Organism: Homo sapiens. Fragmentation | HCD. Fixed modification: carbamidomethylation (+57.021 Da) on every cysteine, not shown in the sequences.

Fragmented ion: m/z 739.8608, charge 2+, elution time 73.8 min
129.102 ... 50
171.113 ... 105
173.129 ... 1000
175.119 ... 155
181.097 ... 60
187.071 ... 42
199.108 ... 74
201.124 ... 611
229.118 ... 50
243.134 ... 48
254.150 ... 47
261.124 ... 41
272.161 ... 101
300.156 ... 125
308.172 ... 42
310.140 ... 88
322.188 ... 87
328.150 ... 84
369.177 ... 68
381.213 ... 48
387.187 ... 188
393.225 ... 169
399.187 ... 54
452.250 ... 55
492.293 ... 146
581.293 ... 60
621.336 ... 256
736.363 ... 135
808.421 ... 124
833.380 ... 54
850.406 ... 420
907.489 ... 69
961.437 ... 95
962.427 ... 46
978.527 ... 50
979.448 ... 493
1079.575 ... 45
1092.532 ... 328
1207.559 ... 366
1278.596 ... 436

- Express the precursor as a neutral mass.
  From (m/z − 1.00728) × 2 we get 1477.707 Da.

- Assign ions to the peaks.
  * 175.119 = y1 +R
* 322.188 = y2 +F
* 393.225 = y3 +A
* 492.293 = y4 +V
* 621.336 = y5 +E
* 736.363 = y6 +D
* 850.406 = y7 +N
* 979.448 = y8 +Q(+0.98)
* 1092.532 = y9 +L
* 1207.559 = y10 +D
* 1278.596 = y11 +A
* 201.124 = b2 +SL
* 272.161 = b3 +A
* 387.187 = b4 +D
* 833.380 = y7-NH3
* 961.437 = y8-H2O
* 962.427 = y8-NH3
* 254.150 = b3-H2O
* 369.177 = b4-H2O
* 173.129 = a2
* 171.113 = VA internal
* 187.071 = AD internal
* 229.118 = DL internal
* 243.134 = LQ(+0.98) internal
* 300.156 = LAD internal

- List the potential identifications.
  SLADLQ(+0.98)NDEVAFR (confidence 0.99)

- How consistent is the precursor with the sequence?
  The calculated value is m/z 739.8597, and the resulting error is +1.5 ppm.

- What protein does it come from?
  Small ribosomal subunit protein eS1 (RPS3A, P61247), residues 70 to 82.

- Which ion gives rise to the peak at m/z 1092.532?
  m/z: 1092.532 | Ion: y9 | Description: the last 9 residues (LQNDEVAFR), charge 1+